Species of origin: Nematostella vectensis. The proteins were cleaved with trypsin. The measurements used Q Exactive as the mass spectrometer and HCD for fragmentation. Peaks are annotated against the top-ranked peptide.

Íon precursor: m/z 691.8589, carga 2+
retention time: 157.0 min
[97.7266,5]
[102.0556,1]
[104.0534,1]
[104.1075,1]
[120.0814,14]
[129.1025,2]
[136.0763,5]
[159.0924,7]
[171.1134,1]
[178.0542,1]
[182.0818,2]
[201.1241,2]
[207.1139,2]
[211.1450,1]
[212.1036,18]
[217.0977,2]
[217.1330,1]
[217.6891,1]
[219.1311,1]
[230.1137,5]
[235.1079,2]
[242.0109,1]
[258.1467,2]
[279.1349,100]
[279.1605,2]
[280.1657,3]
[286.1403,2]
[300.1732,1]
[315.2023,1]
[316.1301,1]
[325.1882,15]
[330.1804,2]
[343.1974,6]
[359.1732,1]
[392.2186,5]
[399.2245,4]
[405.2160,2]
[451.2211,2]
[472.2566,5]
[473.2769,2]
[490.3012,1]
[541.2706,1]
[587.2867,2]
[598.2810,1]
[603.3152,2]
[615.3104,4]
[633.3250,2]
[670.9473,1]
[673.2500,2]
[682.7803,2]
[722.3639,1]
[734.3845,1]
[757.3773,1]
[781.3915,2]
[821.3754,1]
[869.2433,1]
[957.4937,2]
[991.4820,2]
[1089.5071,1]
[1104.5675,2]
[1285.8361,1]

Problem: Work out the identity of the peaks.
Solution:
mz,ion
279.1349,y2
212.1036,internal PN
325.1882,internal PNL
120.0814,imm F
472.2566,internal FPNL
392.2186,y3
136.0763,imm Y
615.3104,b6-H2O
399.2245,internal LGLD
201.1241,internal SL
207.1139,a2
405.2160,b4
991.4820,b9
330.1804,b3-H2O
633.3250,b6
603.3152,y5
182.0818,y1
235.1079,b2
1104.5675,b10
217.0977,b2-H2O
258.1467,internal SLG
286.1403,internal GLD
211.1450,internal LP
359.1732,internal FPN
171.1134,internal LG

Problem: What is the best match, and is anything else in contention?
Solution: FSLGLDFPNLPY (prob. 99%)

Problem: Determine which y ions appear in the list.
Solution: y1, y2, y3 and y5.